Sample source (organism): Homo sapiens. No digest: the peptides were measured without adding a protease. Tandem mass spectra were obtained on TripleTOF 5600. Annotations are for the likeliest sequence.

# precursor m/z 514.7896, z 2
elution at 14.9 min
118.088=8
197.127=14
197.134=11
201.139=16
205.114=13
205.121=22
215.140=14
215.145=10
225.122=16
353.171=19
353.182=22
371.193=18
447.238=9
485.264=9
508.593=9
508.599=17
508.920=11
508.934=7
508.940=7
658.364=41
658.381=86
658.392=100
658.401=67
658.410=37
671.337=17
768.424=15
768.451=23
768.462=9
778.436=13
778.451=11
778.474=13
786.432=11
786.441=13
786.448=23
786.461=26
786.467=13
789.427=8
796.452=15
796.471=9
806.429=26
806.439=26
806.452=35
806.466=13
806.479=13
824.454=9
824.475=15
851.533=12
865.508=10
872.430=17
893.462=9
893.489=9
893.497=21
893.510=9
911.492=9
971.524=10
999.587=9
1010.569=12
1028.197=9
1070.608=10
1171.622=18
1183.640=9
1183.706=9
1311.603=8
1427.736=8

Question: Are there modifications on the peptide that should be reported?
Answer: None to report.

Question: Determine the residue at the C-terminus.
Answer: Valine [V].

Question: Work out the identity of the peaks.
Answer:
m/z 118.09: y1
m/z 205.12: y2
m/z 215.14: a2
m/z 225.12: b2-H2O
m/z 353.18: b3-H2O
m/z 371.19: b3
m/z 447.24: b8-H2O++
m/z 658.39: y6
m/z 768.42: y7-H2O
m/z 786.45: y7
m/z 796.47: a7
m/z 806.45: b7-H2O
m/z 824.45: b7
m/z 893.49: b8-H2O
m/z 911.49: b8

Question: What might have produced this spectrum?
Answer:
1) ELQPRSISV - confident